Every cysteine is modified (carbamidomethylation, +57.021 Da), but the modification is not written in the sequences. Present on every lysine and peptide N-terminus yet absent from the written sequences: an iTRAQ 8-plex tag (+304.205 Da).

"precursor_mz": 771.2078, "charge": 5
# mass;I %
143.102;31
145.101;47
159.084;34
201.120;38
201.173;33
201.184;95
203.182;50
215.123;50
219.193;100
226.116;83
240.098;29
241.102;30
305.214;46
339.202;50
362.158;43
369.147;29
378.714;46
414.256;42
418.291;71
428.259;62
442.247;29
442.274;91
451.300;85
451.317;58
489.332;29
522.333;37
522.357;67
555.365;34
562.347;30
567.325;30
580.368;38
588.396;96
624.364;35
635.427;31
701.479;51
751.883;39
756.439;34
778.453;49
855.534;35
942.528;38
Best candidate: HLSNVSSTGSIDMVDSPQLATLADEVSASLAK (fairly confident)
Precursor error: -1.5 ppm; Explained intensity: 31%; Backbone bonds with an ion: 9 of 31; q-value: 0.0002; Precursor neutral mass: 3851.003 Da; Stretches of unproven order: S3-N4, S7-D12, M13-S29
Ions assigned: y1+ = 451.317; y2+ = 522.357; y3+ = 635.427; b1+ = 442.274; b2+ = 555.365; b4+ = 756.439; b4++ = 378.714; b5++ = 428.259; b6+ = 942.528; b12++ = 751.883; internal PQL = 339.202; tag ion = 305.214

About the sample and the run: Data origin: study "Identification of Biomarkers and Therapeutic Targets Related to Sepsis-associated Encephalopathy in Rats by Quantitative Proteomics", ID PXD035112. Species sampled: Rattus norvegicus. Experimental condition: strain: Sprague-Dawley; material: whole brain tissue; time: 24 h after surgery; mixed groups: cecal ligation and puncture sepsis and sham surgery. Digestion protease: trypsin. Tandem mass spectra were obtained on TripleTOF 5600.